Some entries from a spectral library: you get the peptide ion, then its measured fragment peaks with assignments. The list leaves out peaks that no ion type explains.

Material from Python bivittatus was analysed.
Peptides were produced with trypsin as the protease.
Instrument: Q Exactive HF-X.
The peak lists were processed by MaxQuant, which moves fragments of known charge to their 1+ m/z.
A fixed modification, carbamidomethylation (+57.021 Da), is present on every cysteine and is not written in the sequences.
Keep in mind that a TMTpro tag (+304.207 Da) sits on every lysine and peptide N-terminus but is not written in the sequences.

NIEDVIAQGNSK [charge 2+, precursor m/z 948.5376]
305.2143, 14.0 [intact tag]
391.2625, 3.5 [a1]
419.2575, 33.1 [b1]
451.3201, 18.2 [y1]
457.2291, 1.0 [internal IEDV]
504.3470, 8.8 [a2]
532.3419, 17.8 [b2]
538.3525, 18.0 [y2]
633.3887, 2.9 [a3]
635.3680, 1.2 [y3-NH3]
652.3952, 9.3 [y3]
661.3844, 17.1 [b3]
692.3901, 1.7 [y4-NH3]
709.4169, 38.0 [y4]
759.3856, 1.9 [b4-NH3]
776.4114, 67.4 [b4]
819.4649, 2.5 [y5-H2O]
820.4490, 9.7 [y5-NH3]
837.4755, 17.2 [y5]
847.4868, 5.1 [a5]
875.4797, 45.5 [b5]
890.5015, 1.2 [y6-H2O]
891.4858, 3.4 [y6-NH3]
908.5125, 40.0 [y6]
971.5388, 1.1 [b6-NH3]
988.5637, 36.3 [b6]
1004.5710, 1.9 [y7-NH3]
1021.5960, 17.7 [y7]
1059.6003, 21.9 [b7]
1103.6393, 1.6 [y8-NH3]
1120.6646, 13.1 [y8]
1159.6626, 1.5 [a8]
1187.6598, 11.6 [b8]
1235.6912, 7.3 [y9]
1244.6794, 3.4 [b9]
1347.7135, 1.3 [y10-NH3]
1358.7234, 4.3 [b10]
1364.7346, 5.9 [y10]
1445.7572, 1.8 [b11]
1477.8191, 3.3 [y11]
1896.0679, 100.0 [precursor]
Confidence: secure